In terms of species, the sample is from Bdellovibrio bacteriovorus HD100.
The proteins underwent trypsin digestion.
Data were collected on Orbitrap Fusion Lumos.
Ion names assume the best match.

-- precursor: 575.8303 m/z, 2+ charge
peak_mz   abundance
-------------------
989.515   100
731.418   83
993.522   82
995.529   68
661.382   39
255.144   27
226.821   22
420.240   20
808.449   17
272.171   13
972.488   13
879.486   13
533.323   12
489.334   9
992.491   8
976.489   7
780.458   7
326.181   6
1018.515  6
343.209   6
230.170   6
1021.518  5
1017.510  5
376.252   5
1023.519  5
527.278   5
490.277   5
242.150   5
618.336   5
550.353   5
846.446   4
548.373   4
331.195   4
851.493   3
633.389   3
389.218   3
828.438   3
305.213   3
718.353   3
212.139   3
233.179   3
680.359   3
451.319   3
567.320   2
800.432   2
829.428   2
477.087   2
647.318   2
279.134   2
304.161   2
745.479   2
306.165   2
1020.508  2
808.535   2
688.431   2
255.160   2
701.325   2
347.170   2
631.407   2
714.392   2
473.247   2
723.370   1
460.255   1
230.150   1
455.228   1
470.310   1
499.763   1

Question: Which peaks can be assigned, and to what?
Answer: {"y_2-NH3": 255.144, "y_2": 272.171, "cleaved tag": 305.213, "y_3-NH3": 326.181, "y_3": 343.209, "int QFA": 347.170, "int LQF": 389.218, "b_1": 420.240, "int LQFA": 460.255, "y_4-NH3": 473.247, "y_4": 490.277, "b_2": 533.323, "precursor-NH3^2": 567.320, "y_5": 618.336, "a_3": 633.389, "b_3": 661.382, "y_6-NH3": 714.392, "y_6": 731.418, "a_4": 780.458, "b_4": 808.449, "a_5": 851.493, "b_5": 879.486}

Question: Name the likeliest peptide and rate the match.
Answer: [+304.2071]-DLQFAPR
Assignment confidence: firm

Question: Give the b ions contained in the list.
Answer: b1, b2, b3, b4 and b5.

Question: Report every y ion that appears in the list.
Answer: y2, y3, y4, y5 and y6.